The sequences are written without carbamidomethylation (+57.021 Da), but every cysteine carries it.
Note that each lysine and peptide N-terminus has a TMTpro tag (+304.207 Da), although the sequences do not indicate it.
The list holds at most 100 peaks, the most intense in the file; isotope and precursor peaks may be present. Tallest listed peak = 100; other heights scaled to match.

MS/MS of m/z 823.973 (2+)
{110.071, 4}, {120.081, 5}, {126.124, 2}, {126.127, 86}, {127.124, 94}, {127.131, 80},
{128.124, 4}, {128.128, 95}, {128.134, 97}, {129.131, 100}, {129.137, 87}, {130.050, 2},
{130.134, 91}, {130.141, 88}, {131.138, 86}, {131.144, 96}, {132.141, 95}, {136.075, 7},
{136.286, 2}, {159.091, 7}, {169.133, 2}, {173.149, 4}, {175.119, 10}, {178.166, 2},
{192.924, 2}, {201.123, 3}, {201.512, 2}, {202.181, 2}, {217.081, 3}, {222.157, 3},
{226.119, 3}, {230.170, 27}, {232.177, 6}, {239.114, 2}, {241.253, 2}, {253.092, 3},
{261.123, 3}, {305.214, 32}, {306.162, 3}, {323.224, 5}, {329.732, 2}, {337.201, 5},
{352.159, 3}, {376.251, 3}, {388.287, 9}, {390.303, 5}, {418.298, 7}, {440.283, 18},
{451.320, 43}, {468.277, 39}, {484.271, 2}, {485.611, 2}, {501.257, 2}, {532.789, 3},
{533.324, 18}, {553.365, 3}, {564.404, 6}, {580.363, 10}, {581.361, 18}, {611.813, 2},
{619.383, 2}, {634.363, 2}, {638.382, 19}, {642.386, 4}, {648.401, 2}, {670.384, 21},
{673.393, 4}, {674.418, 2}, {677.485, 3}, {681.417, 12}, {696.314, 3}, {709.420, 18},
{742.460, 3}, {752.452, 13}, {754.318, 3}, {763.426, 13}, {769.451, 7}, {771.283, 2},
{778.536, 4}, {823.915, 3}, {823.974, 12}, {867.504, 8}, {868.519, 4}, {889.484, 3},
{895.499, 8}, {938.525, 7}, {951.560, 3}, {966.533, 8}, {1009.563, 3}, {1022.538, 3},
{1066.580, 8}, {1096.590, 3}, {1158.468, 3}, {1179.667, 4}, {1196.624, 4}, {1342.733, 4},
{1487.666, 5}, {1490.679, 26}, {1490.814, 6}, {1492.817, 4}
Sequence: YLGAWATEK (confidence 99%)
Molecular formula: C65[13C]14H121N13[15N]4O20
Monoisotopic mass: 1645.9325 Da
Explained intensity: 81%
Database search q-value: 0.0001
Organism: Mus musculus
Observed mass: 1645.931 Da
Residues whose order the peaks leave open: none
Peaks accounted for: reporter at 126.124 | reporter at 126.127 | reporter at 127.124 | reporter at 127.131 | reporter at 128.124 | reporter at 128.128 | reporter at 128.134 | reporter at 129.131 | reporter at 129.137 | reporter at 130.134 | reporter at 130.141 | reporter at 131.138 | reporter at 131.144 | reporter at 132.141 | immonium Y at 136.075 | immonium W at 159.091 | tag ion at 305.214 | a1+ at 440.283 | y1+ at 451.320 | b1+ at 468.277 | a2+ at 553.365 | y2+ at 580.363 | b2+ at 581.361 | b3+ at 638.382 | b4+ at 709.420 | y4+ at 752.452 | precursor++ at 823.974 | a5+ at 867.504 | b5+ at 895.499 | y5+ at 938.525 | b6+ at 966.533 | y6+ at 1009.563 | y7+ at 1066.580 | y8+ at 1179.667 | b8+ at 1196.624

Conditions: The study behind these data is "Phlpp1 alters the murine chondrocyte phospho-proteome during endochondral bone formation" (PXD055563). The origin of the sample is Mus musculus. Protein digestion was performed with trypsin. The experiment used Orbitrap Fusion Lumos as its mass spectrometer.